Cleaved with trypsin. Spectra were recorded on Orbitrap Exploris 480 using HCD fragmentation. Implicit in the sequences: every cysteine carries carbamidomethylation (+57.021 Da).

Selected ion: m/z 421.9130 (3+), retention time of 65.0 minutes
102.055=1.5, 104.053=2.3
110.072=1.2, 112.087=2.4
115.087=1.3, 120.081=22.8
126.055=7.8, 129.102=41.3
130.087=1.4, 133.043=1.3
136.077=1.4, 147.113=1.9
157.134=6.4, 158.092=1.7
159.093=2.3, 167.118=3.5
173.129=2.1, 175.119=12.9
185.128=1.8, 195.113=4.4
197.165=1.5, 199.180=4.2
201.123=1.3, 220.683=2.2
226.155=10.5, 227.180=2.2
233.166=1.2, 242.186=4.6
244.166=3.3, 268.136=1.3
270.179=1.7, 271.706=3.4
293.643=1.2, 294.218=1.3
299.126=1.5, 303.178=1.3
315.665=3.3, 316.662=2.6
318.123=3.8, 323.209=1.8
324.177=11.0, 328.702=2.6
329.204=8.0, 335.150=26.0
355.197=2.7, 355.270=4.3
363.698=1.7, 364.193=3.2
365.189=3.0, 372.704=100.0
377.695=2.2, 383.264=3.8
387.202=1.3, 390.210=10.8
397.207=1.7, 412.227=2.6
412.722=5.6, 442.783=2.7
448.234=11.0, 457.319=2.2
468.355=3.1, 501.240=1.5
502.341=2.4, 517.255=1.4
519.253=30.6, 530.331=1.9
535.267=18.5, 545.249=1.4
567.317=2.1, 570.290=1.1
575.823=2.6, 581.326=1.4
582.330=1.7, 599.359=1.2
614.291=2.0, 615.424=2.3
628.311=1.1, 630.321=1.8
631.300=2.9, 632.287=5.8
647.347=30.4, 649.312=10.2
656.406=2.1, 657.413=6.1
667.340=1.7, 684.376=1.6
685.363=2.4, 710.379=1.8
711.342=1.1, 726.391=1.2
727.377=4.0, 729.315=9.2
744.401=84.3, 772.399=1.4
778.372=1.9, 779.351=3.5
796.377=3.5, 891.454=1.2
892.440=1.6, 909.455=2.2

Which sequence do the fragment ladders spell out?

At charge 3+, a precursor m/z of 421.9130 gives a neutral mass of 1262.717 Da.

y ladder, read from the C-terminal end, beginning with water plus a proton (19.018):
y1 175.119: +156.101 = R
y2 335.150: +160.031 = C(+57.02)
y3 448.234: +113.084 = L/I
y4 535.267: +87.033 = S
y5 649.312: +114.045 = N
y6 796.377: +147.065 = F
y7 909.455: +113.078 = L/I
From the end of the y ladder to the whole peptide (MH+): 354.27 = a gap, not read here

b ions, from the N-terminus, starting at a proton (1.007):
b2 242.186: +241.179 = possibly K + L/I
b3 355.270: +113.084 = L/I
b4 468.355: +113.085 = L/I
b5 615.424: +147.069 = F

From these steps alone: [241.179]LLFNSLCR. I and L are not distinguished.

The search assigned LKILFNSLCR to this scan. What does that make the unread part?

Gap 241.179 -> LK (241.179)
Its calculated mass is 1262.717 Da, and the precursor gives 1262.717.

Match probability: 99%
Peak labels: y2 (335.150), immonium F (120.081), y4 (535.267), y1 (175.119), y3 (448.234), y5 (649.312), y5-NH3 (632.287), b2 (242.186), b3 (355.270), y2-NH3 (318.123), y6 (796.377), y6-NH3 (779.351), b4 (468.355), y5-H2O (631.300), y9++ (575.823), immonium R-NH3 (112.087), KILF internal (502.341), b5 (615.424), y7 (909.455), y9-NH3++ (567.317), y6-H2O (778.372), y1-NH3 (158.092), y7-NH3 (892.440), y4-H2O (517.255), immonium C(cam) (133.043), y4++ (268.136), y7-H2O (891.454)